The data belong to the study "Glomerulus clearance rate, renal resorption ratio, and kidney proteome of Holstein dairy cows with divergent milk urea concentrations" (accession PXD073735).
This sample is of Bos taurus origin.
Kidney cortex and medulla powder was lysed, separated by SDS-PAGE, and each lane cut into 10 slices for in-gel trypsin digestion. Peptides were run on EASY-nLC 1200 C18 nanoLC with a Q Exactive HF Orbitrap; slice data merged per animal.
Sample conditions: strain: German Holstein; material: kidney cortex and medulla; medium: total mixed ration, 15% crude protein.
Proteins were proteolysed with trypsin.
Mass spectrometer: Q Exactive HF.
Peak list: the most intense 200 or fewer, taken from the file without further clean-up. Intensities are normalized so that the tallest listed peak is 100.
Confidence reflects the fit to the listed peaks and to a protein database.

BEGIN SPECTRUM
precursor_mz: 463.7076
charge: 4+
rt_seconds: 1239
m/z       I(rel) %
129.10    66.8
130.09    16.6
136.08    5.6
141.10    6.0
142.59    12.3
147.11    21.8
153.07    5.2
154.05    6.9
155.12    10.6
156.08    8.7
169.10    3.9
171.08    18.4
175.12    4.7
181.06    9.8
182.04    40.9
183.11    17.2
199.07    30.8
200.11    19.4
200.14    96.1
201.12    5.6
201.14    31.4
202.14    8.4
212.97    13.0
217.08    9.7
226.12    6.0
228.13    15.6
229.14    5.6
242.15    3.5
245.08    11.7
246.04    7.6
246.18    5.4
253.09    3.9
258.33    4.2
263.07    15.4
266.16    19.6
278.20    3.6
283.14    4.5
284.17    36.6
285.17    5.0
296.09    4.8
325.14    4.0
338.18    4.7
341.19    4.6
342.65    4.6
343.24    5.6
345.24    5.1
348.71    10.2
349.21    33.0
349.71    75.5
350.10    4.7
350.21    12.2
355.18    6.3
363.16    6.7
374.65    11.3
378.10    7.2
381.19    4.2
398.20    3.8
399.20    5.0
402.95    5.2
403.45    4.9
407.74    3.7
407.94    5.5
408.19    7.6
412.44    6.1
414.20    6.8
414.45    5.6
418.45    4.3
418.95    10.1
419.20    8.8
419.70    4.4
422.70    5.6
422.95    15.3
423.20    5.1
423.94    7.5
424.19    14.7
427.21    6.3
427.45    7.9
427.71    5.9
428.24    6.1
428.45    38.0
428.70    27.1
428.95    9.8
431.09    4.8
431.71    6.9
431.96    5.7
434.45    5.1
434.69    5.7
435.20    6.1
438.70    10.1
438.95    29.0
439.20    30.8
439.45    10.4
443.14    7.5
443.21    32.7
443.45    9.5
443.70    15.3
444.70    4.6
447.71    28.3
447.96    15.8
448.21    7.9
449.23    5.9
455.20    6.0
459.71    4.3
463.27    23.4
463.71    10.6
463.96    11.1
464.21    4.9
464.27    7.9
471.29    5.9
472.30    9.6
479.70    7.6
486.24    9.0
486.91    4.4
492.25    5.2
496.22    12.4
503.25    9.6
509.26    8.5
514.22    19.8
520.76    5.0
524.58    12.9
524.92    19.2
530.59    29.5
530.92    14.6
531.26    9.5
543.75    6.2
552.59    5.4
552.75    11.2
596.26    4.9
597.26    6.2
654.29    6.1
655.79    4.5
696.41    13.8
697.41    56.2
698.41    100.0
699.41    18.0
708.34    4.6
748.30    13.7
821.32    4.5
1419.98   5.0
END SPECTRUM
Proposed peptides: {"DM[+15.9949]DELKKEVSM[+15.9949]DDHK": "secure, 99%"}
Modified residues: oxidation on M2 and oxidation on M11 | Formula: C74H122N20O31S2 | Calculated mass: 1850.8026 Da | Precursor mass error: -0.7 ppm | Bond coverage: 11 of 14 | Source protein: Sodium/potassium-transporting ATPase subunit alpha-1 (ATP1A1, Q08DA1) | Measured neutral mass: 1850.801 Da | Order not shown by the fragments: D1-M2, L5-K6, S10-M11
Ions assigned: 129.10 is y1-18 | 130.09 is y1-17 | 142.59 is y2^2+ | 147.11 is y1 | 199.07 is b2-64 | 200.11 is y3^2+ | 263.07 is b2 | 266.16 is y2-18 | 284.17 is y2 | 285.17 is y2 13C | 342.65 is y6-64^2+ | 350.10 is a3 | 374.65 is y6^2+ | 378.10 is b3 | 381.19 is y3-18 | 399.20 is y3 | 424.19 is y7^2+ | 438.70 is b7^2+ | 443.14 is b4-64 | 447.71 is p-64^4+ | 447.96 is p-64^4+ 13C | 448.21 is p-64^4+ 13C2 | 449.23 is y11^3+ | 479.70 is y8-18^2+ | 492.25 is y12^3+ | 496.22 is y4-18 | 514.22 is y4 | 520.76 is y9-64^2+ | 530.59 is y13^3+ | 530.92 is y13^3+ 13C | 531.26 is y13^3+ 13C2 | 543.75 is y9-18^2+ | 552.75 is y9^2+ | 597.26 is y5-64 | 748.30 is y6